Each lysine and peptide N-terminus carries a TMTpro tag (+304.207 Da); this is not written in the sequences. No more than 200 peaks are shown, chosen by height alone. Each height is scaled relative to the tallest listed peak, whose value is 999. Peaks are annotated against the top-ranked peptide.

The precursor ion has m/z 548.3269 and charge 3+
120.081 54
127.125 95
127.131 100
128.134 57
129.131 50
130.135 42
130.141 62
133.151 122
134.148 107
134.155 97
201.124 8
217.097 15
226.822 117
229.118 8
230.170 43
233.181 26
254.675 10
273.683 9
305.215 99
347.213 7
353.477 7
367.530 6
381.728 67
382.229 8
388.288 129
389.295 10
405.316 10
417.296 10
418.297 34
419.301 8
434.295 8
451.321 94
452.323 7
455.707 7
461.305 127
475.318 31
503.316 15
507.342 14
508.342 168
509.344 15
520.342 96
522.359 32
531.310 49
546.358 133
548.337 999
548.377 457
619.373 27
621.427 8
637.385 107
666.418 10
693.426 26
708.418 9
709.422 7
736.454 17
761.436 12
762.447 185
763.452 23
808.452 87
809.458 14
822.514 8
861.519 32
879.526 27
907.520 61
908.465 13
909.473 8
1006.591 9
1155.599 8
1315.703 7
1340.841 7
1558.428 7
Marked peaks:
| m/z | ion |
|---|---|
| 451.321 | y1 |
| 508.342 | y2 |
| 254.675 | y2^2 |
| 637.385 | y3 |
| 736.454 | y4 |
| 418.297 | b1 |
| 475.318 | b2 |
| 546.358 | b3 |
| 693.426 | b4 |
| 808.452 | b5 |
| 907.520 | b6 |
| 1006.591 | b7 |
| 434.295 | y1-NH3 |
| 619.373 | y3-H2O |
| 879.526 | a6 |
| 201.124 | VE-CO internal |
| 229.118 | VE internal |
| 120.081 | immonium F |
| 305.215 | tag ion |
| 127.125 | tag reporter |
| 127.131 | tag reporter |
| 128.134 | tag reporter |
| 129.131 | tag reporter |
| 130.135 | tag reporter |
| 130.141 | tag reporter |
| 133.151 | tag reporter |
| 134.148 | tag reporter |
| 134.155 | tag reporter |
| 419.301 | b1 iso1 |
| 452.323 | y1 iso1 |
| 509.344 | y2 iso1 |
| 809.458 | b5 iso1 |
Best candidate: LGAFS[+27.9949]VVEGK
Probability: 90%
PTMs: formylation on S5; Calculated monoisotopic mass: 1641.9587 Da; Mass error: +0.1 ppm; Intensity explained: 41%; Bond coverage: 9 of 9; Precursor neutral mass: 1641.959 Da; Order not shown by the fragments: none

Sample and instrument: The sample was digested using trypsin. The spectra were recorded on Orbitrap Fusion Lumos.